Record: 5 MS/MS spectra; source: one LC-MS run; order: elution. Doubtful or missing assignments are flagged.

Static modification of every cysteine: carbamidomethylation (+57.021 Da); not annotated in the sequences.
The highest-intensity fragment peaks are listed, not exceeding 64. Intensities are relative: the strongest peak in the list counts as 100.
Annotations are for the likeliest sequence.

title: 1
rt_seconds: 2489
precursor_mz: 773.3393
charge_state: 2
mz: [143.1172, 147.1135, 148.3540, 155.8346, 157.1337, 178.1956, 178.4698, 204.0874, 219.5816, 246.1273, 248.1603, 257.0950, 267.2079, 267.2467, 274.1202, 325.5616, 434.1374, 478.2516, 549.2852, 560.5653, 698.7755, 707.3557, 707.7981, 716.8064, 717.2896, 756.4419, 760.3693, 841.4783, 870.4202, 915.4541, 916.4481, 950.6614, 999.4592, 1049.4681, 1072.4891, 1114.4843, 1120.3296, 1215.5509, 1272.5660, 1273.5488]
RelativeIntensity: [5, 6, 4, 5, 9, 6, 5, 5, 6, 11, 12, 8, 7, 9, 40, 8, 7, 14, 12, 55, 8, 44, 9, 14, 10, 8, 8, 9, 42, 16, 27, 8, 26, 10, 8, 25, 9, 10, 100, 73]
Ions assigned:
- y1, 147.1135
- a2, 246.1273
- y2, 248.1603
- b2, 274.1202
- int(CGTD), 434.1374
- y4, 478.2516
- y5, 549.2852
- y7, 707.3557
- y13-H2O 2+, 707.7981
- y13 2+, 716.8064
- y8, 870.4202
- y9, 999.4592
- y10, 1114.4843
- y11, 1215.5509
- y12, 1272.5660
Proposed peptide: LCGTDEYGTATETK
Confidence in the match: 0.99
Theoretical neutral mass: 1544.6665 Da

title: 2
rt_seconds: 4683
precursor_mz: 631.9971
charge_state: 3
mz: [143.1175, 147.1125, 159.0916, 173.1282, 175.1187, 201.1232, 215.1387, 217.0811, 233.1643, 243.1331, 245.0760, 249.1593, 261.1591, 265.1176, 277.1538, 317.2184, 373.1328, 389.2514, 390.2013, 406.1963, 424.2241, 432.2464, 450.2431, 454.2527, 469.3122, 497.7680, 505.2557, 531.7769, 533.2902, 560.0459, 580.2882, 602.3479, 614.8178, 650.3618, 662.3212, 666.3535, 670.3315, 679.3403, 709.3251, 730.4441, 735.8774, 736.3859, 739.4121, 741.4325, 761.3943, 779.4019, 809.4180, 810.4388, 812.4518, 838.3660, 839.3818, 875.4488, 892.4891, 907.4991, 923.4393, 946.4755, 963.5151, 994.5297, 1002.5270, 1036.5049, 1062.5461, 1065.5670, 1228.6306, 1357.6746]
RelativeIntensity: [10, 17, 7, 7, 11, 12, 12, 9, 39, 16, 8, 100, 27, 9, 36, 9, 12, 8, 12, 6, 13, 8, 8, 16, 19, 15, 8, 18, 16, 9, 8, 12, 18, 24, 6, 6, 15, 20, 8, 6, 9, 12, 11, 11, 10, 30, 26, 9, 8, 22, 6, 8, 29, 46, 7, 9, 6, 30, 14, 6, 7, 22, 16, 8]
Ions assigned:
- y1, 147.1125
- int(LE-CO), 215.1387
- int(IF-CO), 233.1643
- int(LE), 243.1331
- a2, 249.1593
- int(IF), 261.1591
- b2, 277.1538
- y3, 317.2184
- int(FLE), 390.2013
- int(LEY), 406.1963
- b3, 424.2241
- y4, 432.2464
- y9 2+, 454.2527
- y10 2+, 497.7680
- y11 2+, 533.2902
- y6, 602.3479
- y12 2+, 614.8178
- b5, 666.3535
- y13-H2O 2+, 670.3315
- y13 2+, 679.3403
- y14 2+, 735.8774
- y14 2+ iso1, 736.3859
- y7, 739.4121
- y15 2+, 809.4180
- y8, 810.4388
- y9, 907.4991
- y10, 994.5297
- y11, 1065.5670
- y12, 1228.6306
- y13, 1357.6746
Proposed peptide: YIFLEYASPAHAVDAVK
Confidence in the match: 0.99
Theoretical neutral mass: 1892.9672 Da
Likely interfering peptide: DEQLESLFQR, charge 2, m/z 632.81; its peaks: y1 175.1187, b2 245.0760, b3 373.1328, y3 450.2431, y5 650.3618, y6 779.4019, y7 892.4891

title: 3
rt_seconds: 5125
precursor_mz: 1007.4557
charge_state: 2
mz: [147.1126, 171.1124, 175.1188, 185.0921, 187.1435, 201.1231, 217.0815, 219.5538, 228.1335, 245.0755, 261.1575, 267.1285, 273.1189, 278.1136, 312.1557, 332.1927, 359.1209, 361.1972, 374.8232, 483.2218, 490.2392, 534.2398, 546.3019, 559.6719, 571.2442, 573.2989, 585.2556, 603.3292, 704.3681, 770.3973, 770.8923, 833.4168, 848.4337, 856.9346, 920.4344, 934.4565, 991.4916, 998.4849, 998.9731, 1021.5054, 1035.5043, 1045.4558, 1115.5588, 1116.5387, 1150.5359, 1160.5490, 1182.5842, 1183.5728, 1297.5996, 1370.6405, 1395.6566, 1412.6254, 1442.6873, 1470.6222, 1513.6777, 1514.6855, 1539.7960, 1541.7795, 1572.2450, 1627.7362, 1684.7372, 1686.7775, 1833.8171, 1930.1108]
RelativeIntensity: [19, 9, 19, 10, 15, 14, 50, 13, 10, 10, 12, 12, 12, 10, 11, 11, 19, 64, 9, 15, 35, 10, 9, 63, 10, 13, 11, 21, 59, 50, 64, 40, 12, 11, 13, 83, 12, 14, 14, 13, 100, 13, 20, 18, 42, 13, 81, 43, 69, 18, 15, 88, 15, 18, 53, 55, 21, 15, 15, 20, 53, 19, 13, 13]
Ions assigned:
- int(LG), 171.1124
- y1, 175.1188
- b2, 217.0815
- int(GNT), 273.1189
- b3-H2O, 312.1557
- y2, 361.1972
- b5-H2O, 483.2218
- y3, 490.2392
- b6-NH3, 585.2556
- y4, 603.3292
- y5, 704.3681
- y6, 833.4168
- y7, 934.4565
- y8, 1035.5043
- y9, 1182.5842
- y10, 1297.5996
- y11, 1412.6254
- y12, 1513.6777
- y12 iso1, 1514.6855
- y13, 1627.7362
- y14, 1684.7372
Proposed peptide: TDLGNTDDFTTETLEWR
Confidence in the match: 0.99
Theoretical neutral mass: 2012.8963 Da

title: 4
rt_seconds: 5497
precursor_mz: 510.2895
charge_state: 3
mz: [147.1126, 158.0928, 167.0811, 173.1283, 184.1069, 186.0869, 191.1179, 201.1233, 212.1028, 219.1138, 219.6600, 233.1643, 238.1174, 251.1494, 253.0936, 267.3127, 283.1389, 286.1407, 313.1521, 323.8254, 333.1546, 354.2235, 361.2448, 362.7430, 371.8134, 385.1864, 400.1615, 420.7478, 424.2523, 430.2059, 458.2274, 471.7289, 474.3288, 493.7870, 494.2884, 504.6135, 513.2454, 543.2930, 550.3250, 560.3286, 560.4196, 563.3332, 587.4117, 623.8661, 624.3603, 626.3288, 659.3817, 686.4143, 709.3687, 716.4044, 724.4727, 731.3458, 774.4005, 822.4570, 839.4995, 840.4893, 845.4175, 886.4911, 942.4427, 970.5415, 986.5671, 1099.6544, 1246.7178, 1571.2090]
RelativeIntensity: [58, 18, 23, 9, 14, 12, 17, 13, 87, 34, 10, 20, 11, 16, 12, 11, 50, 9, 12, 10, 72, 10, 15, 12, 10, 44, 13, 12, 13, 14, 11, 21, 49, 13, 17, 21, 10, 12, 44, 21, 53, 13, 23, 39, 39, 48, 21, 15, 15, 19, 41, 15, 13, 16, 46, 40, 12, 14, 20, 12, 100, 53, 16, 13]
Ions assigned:
- y1, 147.1126
- int(NA-CO), 158.0928
- a2, 184.1069
- int(NA), 186.0869
- int(AF-CO), 191.1179
- b2, 212.1028
- int(AF), 219.1138
- int(HL), 251.1494
- int(DH), 253.0936
- b3, 283.1389
- int(NAF), 333.1546
- y6-NH3 2+, 354.2235
- y3, 361.2448
- y6 2+, 362.7430
- int(FDH), 400.1615
- b4, 430.2059
- b8 2+, 471.7289
- y4, 474.3288
- y8 2+, 493.7870
- precursor-NH3 3+, 504.6135
- int(LFDH), 513.2454
- b5, 543.2930
- y9 2+, 550.3250
- y5, 587.4117
- y10 2+, 623.8661
- b11-H2O 2+, 626.3288
- y11 2+, 659.3817
- y12 2+, 716.4044
- y6, 724.4727
- y7, 839.4995
- b8, 942.4427
- y8, 986.5671
- y9, 1099.6544
- y10, 1246.7178
Proposed peptide: PNAFLFDHLLTLK
Confidence in the match: 0.99
Theoretical neutral mass: 1527.8449 Da

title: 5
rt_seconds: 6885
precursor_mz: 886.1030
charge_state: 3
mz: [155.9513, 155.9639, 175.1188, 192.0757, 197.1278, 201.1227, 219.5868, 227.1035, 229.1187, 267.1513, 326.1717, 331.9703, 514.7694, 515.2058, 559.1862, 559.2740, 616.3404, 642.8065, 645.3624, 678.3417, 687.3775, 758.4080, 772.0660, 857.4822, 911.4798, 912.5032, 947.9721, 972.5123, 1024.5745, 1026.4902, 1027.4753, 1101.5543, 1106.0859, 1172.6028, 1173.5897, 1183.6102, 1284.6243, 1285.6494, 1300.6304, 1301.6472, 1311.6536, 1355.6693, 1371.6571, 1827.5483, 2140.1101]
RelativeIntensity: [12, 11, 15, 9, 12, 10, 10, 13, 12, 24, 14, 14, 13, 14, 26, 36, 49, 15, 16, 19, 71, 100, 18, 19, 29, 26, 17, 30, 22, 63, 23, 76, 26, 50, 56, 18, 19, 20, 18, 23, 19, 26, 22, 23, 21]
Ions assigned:
- y1, 175.1188
- int(VE-CO), 201.1227
- int(VE), 229.1187
- y6, 616.3404
- y13-NH3 2+, 642.8065
- y7, 687.3775
- y8, 758.4080
- y9, 857.4822
- y10, 972.5123
- y11, 1101.5543
- b12, 1284.6243
- b13, 1355.6693
Proposed peptide: PITGENLASCLQAQ[+0.9840]AEDVAAAVEAAR
Confidence in the match: 0.60
Next best: PITGENLASCLQAQAEDVAAAVEAAR as its M+1 isotope (prob. 0.30)

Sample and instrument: organism=Homo sapiens. Conditions of this sample: strain: NB4; material: cells; medium: RPMI-1640; method: label-free nanoLC-MS/MS, Q Exactive, Top10 HCD. Fragmentation used: HCD.